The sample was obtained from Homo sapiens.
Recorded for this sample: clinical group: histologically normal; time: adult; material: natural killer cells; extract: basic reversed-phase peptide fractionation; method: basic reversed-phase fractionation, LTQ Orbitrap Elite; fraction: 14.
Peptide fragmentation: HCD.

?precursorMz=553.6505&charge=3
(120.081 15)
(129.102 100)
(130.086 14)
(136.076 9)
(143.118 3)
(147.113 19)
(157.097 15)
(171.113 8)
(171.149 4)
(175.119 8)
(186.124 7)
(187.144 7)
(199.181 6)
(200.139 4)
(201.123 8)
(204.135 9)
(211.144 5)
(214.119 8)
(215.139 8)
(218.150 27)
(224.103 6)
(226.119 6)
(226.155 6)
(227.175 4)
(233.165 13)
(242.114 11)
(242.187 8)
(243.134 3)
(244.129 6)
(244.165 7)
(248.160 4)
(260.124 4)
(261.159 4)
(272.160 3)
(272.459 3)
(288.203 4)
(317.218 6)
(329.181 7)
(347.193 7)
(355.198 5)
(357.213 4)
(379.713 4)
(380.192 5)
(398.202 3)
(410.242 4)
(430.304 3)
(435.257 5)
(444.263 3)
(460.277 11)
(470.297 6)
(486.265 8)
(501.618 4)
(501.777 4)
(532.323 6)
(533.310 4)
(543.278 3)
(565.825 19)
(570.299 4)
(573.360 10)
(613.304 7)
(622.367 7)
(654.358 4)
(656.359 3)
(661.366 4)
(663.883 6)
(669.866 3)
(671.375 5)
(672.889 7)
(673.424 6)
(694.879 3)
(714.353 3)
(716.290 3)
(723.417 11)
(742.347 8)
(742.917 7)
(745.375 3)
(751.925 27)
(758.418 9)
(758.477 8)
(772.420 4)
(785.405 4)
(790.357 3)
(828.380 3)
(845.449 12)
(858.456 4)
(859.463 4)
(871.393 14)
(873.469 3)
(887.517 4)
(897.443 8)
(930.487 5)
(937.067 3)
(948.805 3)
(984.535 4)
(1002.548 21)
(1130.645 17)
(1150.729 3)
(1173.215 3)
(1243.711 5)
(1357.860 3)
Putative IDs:
1. (+43.01)-LGTTLKDEGKLLEAK - 0.99
Modifications: carbamylation on the N-terminus
Chemical formula: C72H127N19O25
Precursor mass error: +2.8 ppm
Matched intensity: 59%
Backbone bonds with an ion: 13 of 14
Species: Homo sapiens
Observed mass: 1657.930 Da
Order taken from the database: G9-K10
Ions assigned:
* 129.102 = a1
* 130.086 = y1-NH3
* 147.113 = y1
* 157.097 = b1
* 186.124 = a2
* 187.144 = internal TL-CO
* 199.181 = internal LL-CO
* 200.139 = y2-H2O
* 201.123 = y2-NH3
* 214.119 = b2
* 215.139 = internal TL
* 218.150 = y2
* 227.175 = internal LL
* 242.114 = internal GTT-H2O
* 242.187 = internal LK
* 243.134 = internal LE
* 244.129 = internal KD
* 260.124 = internal GTT
* 329.181 = y3-H2O
* 347.193 = y3
* 357.213 = internal LKD
* 398.202 = b4-H2O
* 435.257 = y8-H2O^2
* 444.263 = y8^2
* 460.277 = y4
* 501.618 = y14^3
* 501.777 = y9^2
* 565.825 = y10^2
* 573.360 = y5
* 622.367 = y11^2
* 663.883 = y12-H2O^2
* 672.889 = y12^2
* 723.417 = y13^2
* 742.917 = y14-H2O^2
* 751.925 = y14^2
* 758.477 = y7
* 772.420 = b7
* 887.517 = y8
* 984.535 = y9-H2O
* 1002.548 = y9
* 1130.645 = y10